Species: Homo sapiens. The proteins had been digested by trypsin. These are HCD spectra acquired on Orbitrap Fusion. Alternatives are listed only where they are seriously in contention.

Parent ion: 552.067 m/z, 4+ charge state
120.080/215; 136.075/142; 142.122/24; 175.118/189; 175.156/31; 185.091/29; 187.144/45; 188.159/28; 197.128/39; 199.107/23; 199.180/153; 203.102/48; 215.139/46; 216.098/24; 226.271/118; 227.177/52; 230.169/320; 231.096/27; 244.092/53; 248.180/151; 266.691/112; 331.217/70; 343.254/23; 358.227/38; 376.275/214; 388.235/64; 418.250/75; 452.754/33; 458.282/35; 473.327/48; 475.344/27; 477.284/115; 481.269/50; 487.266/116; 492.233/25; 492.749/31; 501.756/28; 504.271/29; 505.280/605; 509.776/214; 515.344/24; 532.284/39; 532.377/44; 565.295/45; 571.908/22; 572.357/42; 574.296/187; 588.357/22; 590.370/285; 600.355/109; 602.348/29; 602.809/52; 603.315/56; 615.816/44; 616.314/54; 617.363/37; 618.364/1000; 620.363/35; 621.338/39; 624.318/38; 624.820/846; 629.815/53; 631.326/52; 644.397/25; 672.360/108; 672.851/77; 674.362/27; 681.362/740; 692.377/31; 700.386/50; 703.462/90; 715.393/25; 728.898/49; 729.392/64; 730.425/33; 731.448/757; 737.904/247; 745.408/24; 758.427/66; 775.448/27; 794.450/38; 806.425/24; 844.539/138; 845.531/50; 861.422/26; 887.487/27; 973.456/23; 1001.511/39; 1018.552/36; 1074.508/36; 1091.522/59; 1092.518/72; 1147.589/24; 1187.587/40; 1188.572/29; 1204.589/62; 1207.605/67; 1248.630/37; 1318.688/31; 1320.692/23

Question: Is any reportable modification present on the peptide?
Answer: Yep: a TMT 6/10/11-plex tag on the N-terminus and a TMT 6/10/11-plex tag on K14.

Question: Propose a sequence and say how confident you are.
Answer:
#1 (tmt)-TSSLLILTENENEK(tmt)R | 99%

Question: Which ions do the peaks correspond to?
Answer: 175.118 -> y1; 187.144 -> int LT-CO; 197.128 -> int LT-H2O; 199.180 -> int LL-CO; 203.102 -> int TE-CO; 215.139 -> int LT; 216.098 -> int EN-CO; 227.177 -> int LL; 230.169 -> tag ion; 231.096 -> int TE; 244.092 -> int EN; 266.691 -> y2 2+; 331.217 -> b1; 388.235 -> y4 2+; 418.250 -> b2; 452.754 -> y5 2+; 477.284 -> a3; 487.266 -> b3-H2O; 505.280 -> b3; 509.776 -> y6 2+; 515.344 -> y2-NH3; 532.377 -> y2; 565.295 -> y7-H2O 2+; 574.296 -> y7 2+; 590.370 -> a4; 600.355 -> b4-H2O; 615.816 -> y8-H2O 2+; 616.314 -> y8-NH3 2+; 618.364 -> b4; 624.820 -> y8 2+; 644.397 -> y3-NH3; 672.360 -> y9-H2O 2+; 672.851 -> y9-NH3 2+; 681.362 -> y9 2+; 728.898 -> y10-H2O 2+; 729.392 -> y10-NH3 2+; 731.448 -> b5; 737.904 -> y10 2+; 758.427 -> y4-NH3; 794.450 -> y11 2+; 844.539 -> b6; 1001.511 -> y6-NH3; 1018.552 -> y6; 1147.589 -> y7; 1248.630 -> y8

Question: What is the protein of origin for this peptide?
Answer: Serine/threonine-protein kinase MRCK beta (CDC42BPB, Q9Y5S2), residues 1189 to 1203.